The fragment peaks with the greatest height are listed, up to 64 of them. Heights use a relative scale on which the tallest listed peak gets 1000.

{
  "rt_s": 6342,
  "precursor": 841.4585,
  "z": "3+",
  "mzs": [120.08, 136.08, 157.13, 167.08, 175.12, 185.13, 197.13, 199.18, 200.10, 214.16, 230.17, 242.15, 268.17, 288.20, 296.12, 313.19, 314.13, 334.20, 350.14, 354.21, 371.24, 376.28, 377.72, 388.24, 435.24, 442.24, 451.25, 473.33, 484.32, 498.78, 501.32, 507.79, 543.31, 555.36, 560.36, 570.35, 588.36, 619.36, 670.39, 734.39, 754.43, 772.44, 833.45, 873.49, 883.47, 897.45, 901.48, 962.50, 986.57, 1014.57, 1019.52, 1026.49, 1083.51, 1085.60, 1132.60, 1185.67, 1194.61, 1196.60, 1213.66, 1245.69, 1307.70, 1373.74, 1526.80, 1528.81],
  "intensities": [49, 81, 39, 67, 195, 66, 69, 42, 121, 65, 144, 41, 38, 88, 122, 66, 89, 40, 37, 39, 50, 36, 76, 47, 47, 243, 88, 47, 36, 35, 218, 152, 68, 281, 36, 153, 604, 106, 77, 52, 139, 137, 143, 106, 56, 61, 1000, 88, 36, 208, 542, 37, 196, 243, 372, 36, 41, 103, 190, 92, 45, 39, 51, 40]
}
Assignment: [TMT6plex]-TGLSPSELAQIIGEYDALM[Oxidation]LR
Confidence: fairly confident, 90%
Other contenders: n/a
Chemical formula: C108[13C]4H185N26[15N]O36S
Monoisotopic mass: 2521.3301 Da
Precursor mass error: +9.3 ppm
Explained intensity: 85%
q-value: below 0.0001
From protein: D-3-phosphoglycerate dehydrogenase (Synpcc7942_1501, Q31N38)
Position in protein: 45-65
Residues the ladder does not order: T1-G2, P5-S6, A17-L18
Marked peaks:
  136.08 imm Y
  157.13 LA-CO internal
  175.12 y1
  185.13 LA internal
  200.10 AQ internal
  214.16 QI-CO internal
  230.17 tag ion
  242.15 QI internal
  288.20 y2
  296.12 PSE-H2O internal
  313.19 LAQ internal
  314.13 PSE internal
  350.14 GEY internal
  371.24 y3-CH4SO
  388.24 b2
  435.24 y3
  473.33 a3
  484.32 y4-CH4SO
  501.32 b3
  555.36 y5-CH4SO
  560.36 a4
  570.35 b4-H2O
  588.36 b4
  619.36 y5
  670.39 y6-CH4SO
  734.39 y6
  754.43 b6-H2O
  772.44 b6
  833.45 y7-CH4SO
  873.49 a7
  883.47 b7-H2O
  897.45 y7
  901.48 b7
  962.50 y8-CH4SO
  986.57 a8
  1014.57 b8
  1019.52 y9-CH4SO
  1026.49 y8
  1083.51 y9
  1085.60 b9
  1132.60 y10-CH4SO
  1185.67 a10
  1196.60 y10
  1213.66 b10
  1245.69 y11-CH4SO
  1373.74 y12-CH4SO

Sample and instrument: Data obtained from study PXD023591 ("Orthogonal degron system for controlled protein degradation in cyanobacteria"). Origin (species): Synechococcus elongatus PCC 7942 = FACHB-805. Experimental condition: strain: PCC 7942; method: TMT labelling, nanoLC-MS/MS Q Exactive HF-X, HCD DDA; mixed conditions: uninduced, 2 h induced, 4 h induced degron system (3 replicates each). Peptides were generated by digestion with trypsin.